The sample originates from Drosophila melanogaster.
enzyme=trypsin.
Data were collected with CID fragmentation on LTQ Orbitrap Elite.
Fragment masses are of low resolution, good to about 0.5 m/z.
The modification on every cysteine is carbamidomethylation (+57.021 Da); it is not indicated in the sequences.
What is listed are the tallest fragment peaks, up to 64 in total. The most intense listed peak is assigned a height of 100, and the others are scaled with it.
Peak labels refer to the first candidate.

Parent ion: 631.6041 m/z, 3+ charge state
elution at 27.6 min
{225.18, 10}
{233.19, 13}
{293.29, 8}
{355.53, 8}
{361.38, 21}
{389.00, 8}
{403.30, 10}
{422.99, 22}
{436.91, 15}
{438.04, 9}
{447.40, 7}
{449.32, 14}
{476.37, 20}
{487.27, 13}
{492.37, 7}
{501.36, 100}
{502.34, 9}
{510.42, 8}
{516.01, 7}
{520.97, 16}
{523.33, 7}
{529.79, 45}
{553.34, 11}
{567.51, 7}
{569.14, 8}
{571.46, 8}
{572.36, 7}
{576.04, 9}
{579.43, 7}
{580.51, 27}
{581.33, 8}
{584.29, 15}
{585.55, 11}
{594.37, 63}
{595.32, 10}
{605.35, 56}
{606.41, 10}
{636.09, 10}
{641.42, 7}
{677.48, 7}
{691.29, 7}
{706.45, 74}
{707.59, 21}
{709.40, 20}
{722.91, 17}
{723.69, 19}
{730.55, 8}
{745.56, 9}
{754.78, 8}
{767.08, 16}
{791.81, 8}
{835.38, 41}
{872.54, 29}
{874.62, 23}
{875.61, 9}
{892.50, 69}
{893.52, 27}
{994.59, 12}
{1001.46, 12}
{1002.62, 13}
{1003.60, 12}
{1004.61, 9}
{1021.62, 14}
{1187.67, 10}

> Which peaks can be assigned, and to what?
361.38 (y3) | 476.37 (y4) | 605.35 (y5) | 706.45 (y6) | 892.50 (y8) | 1021.62 (y9) | 641.42 (y11++) | 722.91 (y12++) | 791.81 (y13++) | 225.18 (b2) | 449.32 (b4) | 355.53 (b6++) | 872.54 (b7) | 436.91 (b7++) | 1001.46 (b8) | 501.36 (b8++) | 529.79 (b9++) | 1187.67 (b10) | 767.08 (b13++) | 492.37 (b8-H2O++) | 520.97 (b9-H2O++) | 585.55 (b10-H2O++) | 636.09 (b11-H2O++) | 594.37 (b10++ or b5-H2O) | 709.40 (b6 or b12++) | 606.41 (y5 isotope) | 707.59 (y6 isotope) | 893.52 (y8 isotope)

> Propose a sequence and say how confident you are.
SHSHYPYEGETEDSVR (99%)